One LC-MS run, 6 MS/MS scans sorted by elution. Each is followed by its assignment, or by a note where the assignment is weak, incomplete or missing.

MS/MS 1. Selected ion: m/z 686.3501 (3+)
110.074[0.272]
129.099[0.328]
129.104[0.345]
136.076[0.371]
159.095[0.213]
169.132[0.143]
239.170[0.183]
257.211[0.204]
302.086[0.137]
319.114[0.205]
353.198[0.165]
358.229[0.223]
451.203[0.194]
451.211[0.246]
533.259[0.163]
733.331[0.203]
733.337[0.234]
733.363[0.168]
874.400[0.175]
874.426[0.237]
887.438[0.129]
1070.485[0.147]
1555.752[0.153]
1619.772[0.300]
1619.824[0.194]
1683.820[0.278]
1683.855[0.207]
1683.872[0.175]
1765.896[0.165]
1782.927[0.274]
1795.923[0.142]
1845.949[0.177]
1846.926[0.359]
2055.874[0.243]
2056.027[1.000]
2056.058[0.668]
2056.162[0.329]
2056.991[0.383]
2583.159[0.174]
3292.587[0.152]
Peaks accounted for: y5+ at 533.259 | y7+ at 733.337 | y15+ at 1619.772 | y16++ at 874.426 | y17+ at 1846.926
ID: LPVQLQRAM(+15.99)AAEAEASREA (90%)
Calculated mass: 2056.0371 Da
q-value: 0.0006
Source protein: Stomatin (STOM, P27105)
Taxon: Homo sapiens

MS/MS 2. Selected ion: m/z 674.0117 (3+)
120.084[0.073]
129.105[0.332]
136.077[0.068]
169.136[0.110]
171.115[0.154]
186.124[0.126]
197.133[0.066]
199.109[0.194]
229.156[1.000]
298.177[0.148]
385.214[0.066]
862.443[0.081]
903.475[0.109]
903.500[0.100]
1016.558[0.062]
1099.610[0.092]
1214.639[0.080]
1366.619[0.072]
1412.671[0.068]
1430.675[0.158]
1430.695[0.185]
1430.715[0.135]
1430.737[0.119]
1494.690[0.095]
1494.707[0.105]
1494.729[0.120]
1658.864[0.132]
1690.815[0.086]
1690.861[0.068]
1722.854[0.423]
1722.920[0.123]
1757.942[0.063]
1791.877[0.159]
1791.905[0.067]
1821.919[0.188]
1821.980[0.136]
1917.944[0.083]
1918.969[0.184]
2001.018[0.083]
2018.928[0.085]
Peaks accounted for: y2+ at 229.156 | y16+ at 1722.854 | y17+ at 1821.919 | y18+ at 1918.969 | b2+ at 199.109 | b3+ at 298.177 | b4+ at 385.214 | b17+ at 1791.877 | y16-CH4SO+ at 1658.864 | a2+ at 171.115 | int GK at 186.124
ID: TPVSEDM(+15.99)LGRVFNGSGKPI (90%)
Calculated mass: 2019.0095 Da
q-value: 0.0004

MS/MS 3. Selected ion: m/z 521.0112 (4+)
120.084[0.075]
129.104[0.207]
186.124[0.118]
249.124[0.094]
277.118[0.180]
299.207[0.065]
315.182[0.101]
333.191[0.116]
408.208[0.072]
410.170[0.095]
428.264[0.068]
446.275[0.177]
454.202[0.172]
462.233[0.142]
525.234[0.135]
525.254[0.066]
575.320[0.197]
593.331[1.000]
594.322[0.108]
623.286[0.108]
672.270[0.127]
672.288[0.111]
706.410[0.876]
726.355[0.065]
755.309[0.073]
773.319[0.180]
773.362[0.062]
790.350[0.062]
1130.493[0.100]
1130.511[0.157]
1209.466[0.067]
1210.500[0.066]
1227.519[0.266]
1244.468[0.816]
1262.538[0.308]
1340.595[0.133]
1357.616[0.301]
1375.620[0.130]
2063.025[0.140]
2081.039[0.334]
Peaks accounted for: y3+ at 408.208 | y5+ at 593.331 | y6+ at 706.410 | b11+ at 1262.538 | b12+ at 1375.620 | b14++ at 773.362 | y5-H2O+ at 575.320 | b4-H2O+ at 454.202 | b5-H2O+ at 525.234 | b6-H2O+ at 672.270 | b7-H2O+ at 773.319 | b10-H2O+ at 1130.493 | b12-H2O+ at 1357.616 | int GK at 186.124 | int FE-CO at 249.124 | int FE at 277.118 | int LGK at 299.207 | int GKF at 333.191 | int LGKF at 446.275 | int GKFE at 462.233
ID: EGERAM(+15.99)TKDNNLLGKFEL (90%)
Calculated mass: 2080.0259 Da
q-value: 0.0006
Source protein: Heat shock cognate 71 kDa protein (HSPA8, P11142)
Taxon: Homo sapiens

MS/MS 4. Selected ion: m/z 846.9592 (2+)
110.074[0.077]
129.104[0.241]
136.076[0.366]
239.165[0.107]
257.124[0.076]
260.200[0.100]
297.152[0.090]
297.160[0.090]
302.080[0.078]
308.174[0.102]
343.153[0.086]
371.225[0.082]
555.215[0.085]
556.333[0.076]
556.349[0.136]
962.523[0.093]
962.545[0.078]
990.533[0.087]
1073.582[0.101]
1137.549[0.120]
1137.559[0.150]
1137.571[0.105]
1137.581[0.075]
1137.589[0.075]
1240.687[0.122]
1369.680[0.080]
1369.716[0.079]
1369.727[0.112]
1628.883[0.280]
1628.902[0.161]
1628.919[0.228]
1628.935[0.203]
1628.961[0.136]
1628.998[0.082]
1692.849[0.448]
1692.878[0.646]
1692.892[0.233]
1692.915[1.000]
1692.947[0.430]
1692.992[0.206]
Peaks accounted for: y2+ at 260.200 | y5+ at 556.349 | y11+ at 1240.687 | b9+ at 990.533 | b10+ at 1137.571 | y1-H2O+ at 129.104 | y3-NH3+ at 371.225 | b10-CH4SO+ at 1073.582 | b13-CH4SO+ at 1369.727 | a9+ at 962.545 | p+ at 1692.915
ID: (-17.03)-QLLDNPARVM(+15.99)PAQLK (90%)
Calculated mass: 1691.9029 Da
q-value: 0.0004
Source protein: 26S proteasome non-ATPase regulatory subunit 1 (PSMD1, Q99460)
Taxon: Homo sapiens

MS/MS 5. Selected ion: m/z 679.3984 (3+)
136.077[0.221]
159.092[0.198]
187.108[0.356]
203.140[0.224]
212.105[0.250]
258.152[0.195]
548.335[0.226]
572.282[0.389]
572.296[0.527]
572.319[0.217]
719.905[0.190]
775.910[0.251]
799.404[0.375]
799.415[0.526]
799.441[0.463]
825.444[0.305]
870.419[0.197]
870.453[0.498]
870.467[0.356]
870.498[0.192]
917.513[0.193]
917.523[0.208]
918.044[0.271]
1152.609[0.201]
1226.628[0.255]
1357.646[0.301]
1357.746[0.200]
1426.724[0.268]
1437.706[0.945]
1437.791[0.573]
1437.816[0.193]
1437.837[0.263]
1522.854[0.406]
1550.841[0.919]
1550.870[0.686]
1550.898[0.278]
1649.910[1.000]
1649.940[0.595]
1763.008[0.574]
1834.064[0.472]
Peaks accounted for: y2+ at 203.140 | b13+ at 1550.841 | b14+ at 1649.910 | b14++ at 825.444 | b15+ at 1763.008 | b16+ at 1834.064 | b16++ at 917.523 | a13+ at 1522.854 | W immonium at 159.092
ID: WVKELQRQASPNIVIALA (60%); else anything else (40%)

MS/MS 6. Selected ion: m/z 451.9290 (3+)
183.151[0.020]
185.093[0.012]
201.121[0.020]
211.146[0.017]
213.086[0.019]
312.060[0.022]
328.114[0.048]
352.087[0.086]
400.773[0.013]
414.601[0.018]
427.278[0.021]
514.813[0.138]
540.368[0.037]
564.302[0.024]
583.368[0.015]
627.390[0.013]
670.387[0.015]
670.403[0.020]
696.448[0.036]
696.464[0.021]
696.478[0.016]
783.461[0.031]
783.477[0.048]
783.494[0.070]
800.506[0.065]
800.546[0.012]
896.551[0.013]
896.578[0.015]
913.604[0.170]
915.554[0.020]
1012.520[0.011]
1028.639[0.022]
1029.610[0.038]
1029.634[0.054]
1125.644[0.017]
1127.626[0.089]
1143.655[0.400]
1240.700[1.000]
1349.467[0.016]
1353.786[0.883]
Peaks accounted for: y7+ at 800.506 | y8+ at 913.604 | y9+ at 1028.639 | y9++ at 514.813 | y10+ at 1143.655 | y11+ at 1240.700 | b2+ at 211.146 | y3-NH3+ at 427.278 | y4-NH3+ at 540.368 | y6-NH3+ at 696.448 | y7-NH3+ at 783.477 | y8-NH3+ at 896.578 | y10-H2O+ at 1125.644 | a2+ at 183.151 | p+ at 1353.786 | int PDD at 328.114
ID: LPDDLSGVIRRL (90%)
Calculated mass: 1352.7776 Da
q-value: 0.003
Source protein: Guanine nucleotide-binding protein G(i) subunit alpha-2 (GNAI2, P04899)
Taxon: Homo sapiens

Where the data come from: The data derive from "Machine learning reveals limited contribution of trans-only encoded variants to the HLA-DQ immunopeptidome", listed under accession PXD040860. Source organism: Homo sapiens. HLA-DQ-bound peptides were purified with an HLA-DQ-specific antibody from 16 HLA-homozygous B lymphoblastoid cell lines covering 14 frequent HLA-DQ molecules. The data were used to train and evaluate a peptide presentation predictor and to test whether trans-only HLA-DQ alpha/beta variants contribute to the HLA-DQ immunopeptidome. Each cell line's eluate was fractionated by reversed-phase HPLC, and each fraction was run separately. Recorded for this sample: run type: fraction series; strain: IHW09090; material: HLA-homozygous B lymphoblastoid cells; medium: RPMI with 15% fetal bovine serum and sodium pyruvate; extract: HLA-DQ-bound peptides (SPVL3 antibody affinity eluate); fraction: RP-HPLC fraction 23. Protease treatment was omitted before the peptides were measured. The peptides were measured on TripleTOF 5600.